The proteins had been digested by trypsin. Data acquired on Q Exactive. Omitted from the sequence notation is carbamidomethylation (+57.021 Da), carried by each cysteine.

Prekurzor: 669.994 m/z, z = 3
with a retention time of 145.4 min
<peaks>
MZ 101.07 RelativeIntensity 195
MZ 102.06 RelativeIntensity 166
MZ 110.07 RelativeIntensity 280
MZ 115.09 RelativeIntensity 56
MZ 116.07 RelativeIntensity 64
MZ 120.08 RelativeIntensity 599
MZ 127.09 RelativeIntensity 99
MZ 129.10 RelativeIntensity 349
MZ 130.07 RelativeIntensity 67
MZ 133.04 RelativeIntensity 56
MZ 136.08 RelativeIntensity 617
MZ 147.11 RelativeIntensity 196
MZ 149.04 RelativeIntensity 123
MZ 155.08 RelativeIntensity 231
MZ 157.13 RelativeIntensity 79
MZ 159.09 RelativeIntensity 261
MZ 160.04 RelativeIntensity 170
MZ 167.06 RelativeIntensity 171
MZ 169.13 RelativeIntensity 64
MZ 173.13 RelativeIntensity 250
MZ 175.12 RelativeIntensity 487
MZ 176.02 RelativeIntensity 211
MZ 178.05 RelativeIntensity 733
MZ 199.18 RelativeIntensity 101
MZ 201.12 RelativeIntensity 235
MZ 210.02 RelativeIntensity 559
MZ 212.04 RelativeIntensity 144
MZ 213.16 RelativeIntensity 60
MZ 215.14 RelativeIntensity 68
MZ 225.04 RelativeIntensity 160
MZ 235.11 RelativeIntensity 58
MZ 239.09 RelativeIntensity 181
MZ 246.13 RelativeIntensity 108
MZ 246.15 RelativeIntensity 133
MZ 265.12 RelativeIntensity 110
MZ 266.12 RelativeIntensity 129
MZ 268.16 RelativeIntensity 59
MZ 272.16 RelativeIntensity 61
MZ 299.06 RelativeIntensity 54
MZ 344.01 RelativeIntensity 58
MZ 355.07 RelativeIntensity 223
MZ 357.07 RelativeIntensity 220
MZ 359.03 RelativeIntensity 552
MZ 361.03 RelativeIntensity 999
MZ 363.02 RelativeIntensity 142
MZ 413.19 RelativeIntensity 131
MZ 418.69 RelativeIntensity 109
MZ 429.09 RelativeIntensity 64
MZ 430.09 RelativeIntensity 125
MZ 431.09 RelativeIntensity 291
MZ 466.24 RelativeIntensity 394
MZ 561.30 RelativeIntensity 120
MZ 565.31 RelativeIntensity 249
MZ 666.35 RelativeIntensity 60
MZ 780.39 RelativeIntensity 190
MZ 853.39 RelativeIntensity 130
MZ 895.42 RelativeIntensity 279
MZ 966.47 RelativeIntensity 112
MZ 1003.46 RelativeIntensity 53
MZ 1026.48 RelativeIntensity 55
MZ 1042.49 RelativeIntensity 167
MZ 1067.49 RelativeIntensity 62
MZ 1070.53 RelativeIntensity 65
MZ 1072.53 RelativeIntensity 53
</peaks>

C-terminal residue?
The residue is arginine (R).

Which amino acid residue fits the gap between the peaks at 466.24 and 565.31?
The residue matching the gap of 99.07 is valine (V), residue mass 99.07.

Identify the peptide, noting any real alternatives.
- AGHFPNTQLFDNTVGAYR (prob. 99%)

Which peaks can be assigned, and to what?
a(2) at 101.07, immonium H at 110.07, immonium F at 120.08, immonium Y at 136.08, y(1) at 175.12, b(3) at 266.12, b(4) at 413.19, b(8)-NH3^2 at 418.69, y(4) at 466.24, y(5) at 565.31, y(6) at 666.35, y(7) at 780.39, b(8) at 853.39, y(8) at 895.42, b(9) at 966.47, y(9) at 1042.49

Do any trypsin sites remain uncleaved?
There are none.